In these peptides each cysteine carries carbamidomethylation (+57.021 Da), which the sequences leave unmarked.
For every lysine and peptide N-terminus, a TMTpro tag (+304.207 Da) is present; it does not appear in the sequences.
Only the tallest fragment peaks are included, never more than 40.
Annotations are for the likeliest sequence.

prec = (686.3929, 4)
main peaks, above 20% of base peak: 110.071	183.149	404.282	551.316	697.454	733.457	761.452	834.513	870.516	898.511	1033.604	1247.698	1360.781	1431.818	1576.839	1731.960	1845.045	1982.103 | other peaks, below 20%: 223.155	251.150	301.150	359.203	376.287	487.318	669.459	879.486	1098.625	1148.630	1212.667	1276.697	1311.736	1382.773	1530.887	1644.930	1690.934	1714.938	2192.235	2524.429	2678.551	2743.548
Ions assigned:
- imm. H, 110.071
- IH-CO internal, 223.155
- IH internal, 251.150
- SNV internal, 301.150
- y3, 359.203
- a1, 376.287
- b1, 404.282
- b2-CH4SO, 487.318
- b2, 551.316
- b4-CH4SO, 697.454
- a4, 733.457
- b4, 761.452
- b5-CH4SO, 834.513
- a5, 870.516
- b5, 898.511
- y7, 1033.604
- b7, 1098.625
- y8, 1148.630
- b8, 1212.667
- y9, 1247.698
- b9, 1311.736
- y10, 1360.781
- b10, 1382.773
- y11, 1431.818
- y12, 1530.887
- y13, 1644.930
- y14-NH3, 1714.938
- y14, 1731.960
- y15, 1845.045
- y16, 1982.103
- y18, 2192.235
Proposed sequence: VM(ox)PIHISNVALVDANGKPSR - 0.99
Modifications: oxidation on M2; Monoisotopic mass: 2741.5507 Da; Backbone bonds with an ion: 13 of 19; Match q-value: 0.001; Observed mass: 2741.542 Da; Order not shown by the fragments: P3-I4, A14-K17, P18-R20

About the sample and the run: Cleaved with trypsin. Acquired on Orbitrap Exploris 480. Note that fragments of known charge are reported as if singly charged.